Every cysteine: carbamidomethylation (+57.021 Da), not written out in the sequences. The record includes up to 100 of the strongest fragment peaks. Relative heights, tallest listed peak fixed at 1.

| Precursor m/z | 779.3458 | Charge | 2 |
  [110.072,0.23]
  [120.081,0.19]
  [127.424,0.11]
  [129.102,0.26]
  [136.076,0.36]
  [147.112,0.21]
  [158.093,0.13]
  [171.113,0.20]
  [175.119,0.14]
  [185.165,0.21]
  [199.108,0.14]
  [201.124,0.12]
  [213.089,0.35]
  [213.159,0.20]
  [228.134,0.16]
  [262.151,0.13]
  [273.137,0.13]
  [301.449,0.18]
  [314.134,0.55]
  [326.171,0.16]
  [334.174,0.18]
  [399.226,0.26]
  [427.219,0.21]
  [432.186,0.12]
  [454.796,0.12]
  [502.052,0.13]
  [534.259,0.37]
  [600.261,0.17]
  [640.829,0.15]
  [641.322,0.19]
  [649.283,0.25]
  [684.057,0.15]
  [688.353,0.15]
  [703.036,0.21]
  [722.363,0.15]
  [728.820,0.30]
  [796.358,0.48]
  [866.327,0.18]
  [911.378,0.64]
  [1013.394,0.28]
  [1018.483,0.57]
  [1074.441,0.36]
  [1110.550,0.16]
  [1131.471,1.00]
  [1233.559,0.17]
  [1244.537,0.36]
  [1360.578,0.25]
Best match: TPDLGYDFDTNSGR
P(correct): 99%
Next best: none in contention
Formula: C66H96N18O26
Error: +1.8 ppm
Matched intensity: 57%
Organism: Danio rerio
Order taken from the database: T10-G13
Fragment annotation: [(120.081, "immonium F"), (136.076, "immonium Y"), (158.093, "y1-NH3"), (171.113, "a2"), (175.119, "y1"), (199.108, "b2"), (213.089, "int PD"), (314.134, "b3"), (326.171, "int PDL"), (334.174, "int LGY"), (399.226, "a4"), (427.219, "b4"), (534.259, "y5"), (649.283, "y6"), (728.820, "y13++"), (796.358, "y7"), (911.378, "y8"), (1074.441, "y9"), (1131.471, "y10"), (1244.537, "y11")]

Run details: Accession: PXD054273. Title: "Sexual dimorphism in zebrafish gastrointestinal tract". Sample: Danio rerio. The sample: material: gastrointestinal tract. Enzymatic digestion was performed using trypsin. Run on Q Exactive HF, fragmented with HCD.